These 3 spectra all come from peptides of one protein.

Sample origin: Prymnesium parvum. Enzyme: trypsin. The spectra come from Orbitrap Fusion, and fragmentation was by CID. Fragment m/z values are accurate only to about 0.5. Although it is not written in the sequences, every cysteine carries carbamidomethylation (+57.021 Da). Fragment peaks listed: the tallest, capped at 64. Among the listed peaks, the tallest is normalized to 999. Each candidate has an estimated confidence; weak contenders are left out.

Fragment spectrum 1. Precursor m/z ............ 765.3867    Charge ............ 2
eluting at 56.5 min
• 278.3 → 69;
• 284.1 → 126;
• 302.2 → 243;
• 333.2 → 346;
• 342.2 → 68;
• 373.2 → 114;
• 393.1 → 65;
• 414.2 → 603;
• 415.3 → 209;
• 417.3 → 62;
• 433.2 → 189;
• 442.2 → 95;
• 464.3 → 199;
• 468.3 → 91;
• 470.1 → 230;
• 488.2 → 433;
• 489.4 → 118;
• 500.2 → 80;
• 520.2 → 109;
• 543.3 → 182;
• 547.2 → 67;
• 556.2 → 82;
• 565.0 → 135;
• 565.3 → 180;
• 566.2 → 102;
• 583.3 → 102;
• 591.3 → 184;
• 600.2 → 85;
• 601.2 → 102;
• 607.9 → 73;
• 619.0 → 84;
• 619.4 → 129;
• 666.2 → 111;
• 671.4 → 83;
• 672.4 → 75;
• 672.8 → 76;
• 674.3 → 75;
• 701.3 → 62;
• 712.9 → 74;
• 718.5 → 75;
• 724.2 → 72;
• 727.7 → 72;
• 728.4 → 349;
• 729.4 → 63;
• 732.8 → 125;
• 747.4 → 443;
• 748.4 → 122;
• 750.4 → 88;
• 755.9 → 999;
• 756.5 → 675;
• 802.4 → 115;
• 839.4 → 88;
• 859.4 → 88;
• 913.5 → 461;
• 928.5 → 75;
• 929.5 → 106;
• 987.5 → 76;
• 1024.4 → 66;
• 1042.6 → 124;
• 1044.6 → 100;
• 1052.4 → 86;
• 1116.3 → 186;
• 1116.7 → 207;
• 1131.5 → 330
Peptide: VVSISMGQGQEPAAR (confidence 0.99)
Fragment annotation:
• 278.3 → 69 ?;
• 284.1 → 126 ?;
• 302.2 → 243 ?;
• 333.2 → 346 ?;
• 342.2 → 68 ?;
• 373.2 → 114 ?;
• 393.1 → 65 ?;
• 414.2 → 603 y4;
• 415.3 → 209 y4 M+1;
• 417.3 → 62 ?;
• 433.2 → 189 ?;
• 442.2 → 95 ?;
• 464.3 → 199 ?;
• 468.3 → 91 b5-H2O;
• 470.1 → 230 ?;
• 488.2 → 433 ?;
• 489.4 → 118 ?;
• 500.2 → 80 ?;
• 520.2 → 109 ?;
• 543.3 → 182 y5;
• 547.2 → 67 ?;
• 556.2 → 82 ?;
• 565.0 → 135 ?;
• 565.3 → 180 ?;
• 566.2 → 102 ?;
• 583.3 → 102 ?;
• 591.3 → 184 ?;
• 600.2 → 85 ?;
• 601.2 → 102 ?;
• 607.9 → 73 ?;
• 619.0 → 84 ?;
• 619.4 → 129 ?;
• 666.2 → 111 ?;
• 671.4 → 83 y6;
• 672.4 → 75 ?;
• 672.8 → 76 ?;
• 674.3 → 75 b7;
• 701.3 → 62 ?;
• 712.9 → 74 ?;
• 718.5 → 75 ?;
• 724.2 → 72 ?;
• 727.7 → 72 ?;
• 728.4 → 349 y7;
• 729.4 → 63 y7 M+1;
• 732.8 → 125 ?;
• 747.4 → 443 ?;
• 748.4 → 122 ?;
• 750.4 → 88 ?;
• 755.9 → 999 parent-H2O++;
• 756.5 → 675 ?;
• 802.4 → 115 b8;
• 839.4 → 88 y8-NH3;
• 859.4 → 88 b9;
• 913.5 → 461 y9;
• 928.5 → 75 ?;
• 929.5 → 106 ?;
• 987.5 → 76 b10;
• 1024.4 → 66 ?;
• 1042.6 → 124 ?;
• 1044.6 → 100 y10;
• 1052.4 → 86 ?;
• 1116.3 → 186 ?;
• 1116.7 → 207 b11;
• 1131.5 → 330 y11

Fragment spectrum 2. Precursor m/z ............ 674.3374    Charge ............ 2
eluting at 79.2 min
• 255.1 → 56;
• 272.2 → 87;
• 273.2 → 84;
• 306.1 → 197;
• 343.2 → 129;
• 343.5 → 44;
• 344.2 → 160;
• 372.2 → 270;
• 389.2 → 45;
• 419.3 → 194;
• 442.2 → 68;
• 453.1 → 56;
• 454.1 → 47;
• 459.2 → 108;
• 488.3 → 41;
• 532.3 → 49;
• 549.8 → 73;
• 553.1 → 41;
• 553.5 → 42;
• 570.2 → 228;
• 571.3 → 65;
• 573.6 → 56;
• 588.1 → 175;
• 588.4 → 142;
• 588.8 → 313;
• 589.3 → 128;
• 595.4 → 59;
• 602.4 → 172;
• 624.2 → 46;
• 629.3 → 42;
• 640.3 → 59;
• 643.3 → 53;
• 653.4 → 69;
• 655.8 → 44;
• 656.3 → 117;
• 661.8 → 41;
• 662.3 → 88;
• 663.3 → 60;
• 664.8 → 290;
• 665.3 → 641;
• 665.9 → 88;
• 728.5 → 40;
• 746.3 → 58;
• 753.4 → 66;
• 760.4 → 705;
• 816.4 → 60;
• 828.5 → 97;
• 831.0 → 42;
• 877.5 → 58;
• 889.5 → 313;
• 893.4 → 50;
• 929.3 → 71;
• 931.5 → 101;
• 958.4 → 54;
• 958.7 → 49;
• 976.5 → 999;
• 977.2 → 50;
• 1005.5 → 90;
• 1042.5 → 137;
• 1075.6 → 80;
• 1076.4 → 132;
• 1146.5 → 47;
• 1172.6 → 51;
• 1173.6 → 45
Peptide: GTNVSEPMLIMR (confidence 0.99)
Fragment annotation:
• 255.1 → 56 b3-H2O;
• 272.2 → 87 ?;
• 273.2 → 84 b3;
• 306.1 → 197 y2;
• 343.2 → 129 ?;
• 343.5 → 44 ?;
• 344.2 → 160 a4;
• 372.2 → 270 b4;
• 389.2 → 45 ?;
• 419.3 → 194 y3;
• 442.2 → 68 b5-NH3;
• 453.1 → 56 ?;
• 454.1 → 47 ?;
• 459.2 → 108 b5;
• 488.3 → 41 ?;
• 532.3 → 49 y4;
• 549.8 → 73 ?;
• 553.1 → 41 ?;
• 553.5 → 42 ?;
• 570.2 → 228 b6-H2O;
• 571.3 → 65 ?;
• 573.6 → 56 ?;
• 588.1 → 175 b6;
• 588.4 → 142 ?;
• 588.8 → 313 ?;
• 589.3 → 128 ?;
• 595.4 → 59 y10++;
• 602.4 → 172 ?;
• 624.2 → 46 ?;
• 629.3 → 42 ?;
• 640.3 → 59 ?;
• 643.3 → 53 ?;
• 653.4 → 69 ?;
• 655.8 → 44 ?;
• 656.3 → 117 ?;
• 661.8 → 41 ?;
• 662.3 → 88 ?;
• 663.3 → 60 y5;
• 664.8 → 290 ?;
• 665.3 → 641 parent-H2O++;
• 665.9 → 88 ?;
• 728.5 → 40 ?;
• 746.3 → 58 ?;
• 753.4 → 66 ?;
• 760.4 → 705 y6;
• 816.4 → 60 b8;
• 828.5 → 97 ?;
• 831.0 → 42 ?;
• 877.5 → 58 ?;
• 889.5 → 313 y7;
• 893.4 → 50 ?;
• 929.3 → 71 b9;
• 931.5 → 101 ?;
• 958.4 → 54 y8-H2O;
• 958.7 → 49 ?;
• 976.5 → 999 y8;
• 977.2 → 50 ?;
• 1005.5 → 90 ?;
• 1042.5 → 137 b10;
• 1075.6 → 80 y9;
• 1076.4 → 132 ?;
• 1146.5 → 47 ?;
• 1172.6 → 51 y10-NH3;
• 1173.6 → 45 ?

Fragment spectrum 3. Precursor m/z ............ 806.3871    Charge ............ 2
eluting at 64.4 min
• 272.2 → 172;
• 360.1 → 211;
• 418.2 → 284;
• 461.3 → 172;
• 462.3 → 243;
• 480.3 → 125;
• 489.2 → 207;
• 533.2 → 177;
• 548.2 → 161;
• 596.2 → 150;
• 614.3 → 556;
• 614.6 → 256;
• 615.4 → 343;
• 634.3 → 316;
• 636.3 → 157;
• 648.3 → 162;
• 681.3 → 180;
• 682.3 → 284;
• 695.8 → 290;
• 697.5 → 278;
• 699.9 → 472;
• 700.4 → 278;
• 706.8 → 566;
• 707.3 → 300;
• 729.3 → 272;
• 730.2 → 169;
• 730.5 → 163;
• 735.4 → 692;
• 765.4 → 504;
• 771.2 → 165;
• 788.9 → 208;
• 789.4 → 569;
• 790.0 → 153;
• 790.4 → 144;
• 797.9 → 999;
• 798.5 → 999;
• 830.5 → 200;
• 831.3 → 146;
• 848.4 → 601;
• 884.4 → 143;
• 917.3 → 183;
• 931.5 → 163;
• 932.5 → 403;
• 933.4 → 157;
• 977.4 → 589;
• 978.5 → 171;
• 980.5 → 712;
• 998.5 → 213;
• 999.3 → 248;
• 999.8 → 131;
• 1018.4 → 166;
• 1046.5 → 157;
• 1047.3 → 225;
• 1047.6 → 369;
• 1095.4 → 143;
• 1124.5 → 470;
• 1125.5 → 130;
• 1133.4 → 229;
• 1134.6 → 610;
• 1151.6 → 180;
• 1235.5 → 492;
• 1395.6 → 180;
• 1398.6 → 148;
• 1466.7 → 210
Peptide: LTYTSDTTDPADIAK (confidence 0.99)
Fragment annotation:
• 272.2 → 172 ?;
• 360.1 → 211 b3-H2O;
• 418.2 → 284 ?;
• 461.3 → 172 b4-H2O;
• 462.3 → 243 ?;
• 480.3 → 125 ?;
• 489.2 → 207 ?;
• 533.2 → 177 ?;
• 548.2 → 161 b5-H2O;
• 596.2 → 150 y6-H2O;
• 614.3 → 556 y6;
• 614.6 → 256 ?;
• 615.4 → 343 ?;
• 634.3 → 316 ?;
• 636.3 → 157 ?;
• 648.3 → 162 ?;
• 681.3 → 180 b6;
• 682.3 → 284 ?;
• 695.8 → 290 ?;
• 697.5 → 278 ?;
• 699.9 → 472 ?;
• 700.4 → 278 ?;
• 706.8 → 566 ?;
• 707.3 → 300 ?;
• 729.3 → 272 y7;
• 730.2 → 169 y7 M+1;
• 730.5 → 163 ?;
• 735.4 → 692 ?;
• 765.4 → 504 ?;
• 771.2 → 165 ?;
• 788.9 → 208 ?;
• 789.4 → 569 ?;
• 790.0 → 153 ?;
• 790.4 → 144 ?;
• 797.9 → 999 ?;
• 798.5 → 999 ?;
• 830.5 → 200 y8;
• 831.3 → 146 ?;
• 848.4 → 601 ?;
• 884.4 → 143 ?;
• 917.3 → 183 ?;
• 931.5 → 163 y9;
• 932.5 → 403 ?;
• 933.4 → 157 ?;
• 977.4 → 589 ?;
• 978.5 → 171 ?;
• 980.5 → 712 ?;
• 998.5 → 213 b9;
• 999.3 → 248 ?;
• 999.8 → 131 ?;
• 1018.4 → 166 ?;
• 1046.5 → 157 y10;
• 1047.3 → 225 ?;
• 1047.6 → 369 ?;
• 1095.4 → 143 b10;
• 1124.5 → 470 ?;
• 1125.5 → 130 ?;
• 1133.4 → 229 y11;
• 1134.6 → 610 ?;
• 1151.6 → 180 ?;
• 1235.5 → 492 ?;
• 1395.6 → 180 ?;
• 1398.6 → 148 ?;
• 1466.7 → 210 ?

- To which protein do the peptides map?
  AAA+ ATPase domain-containing protein (AB1Y20_001654, A0AB34KE80).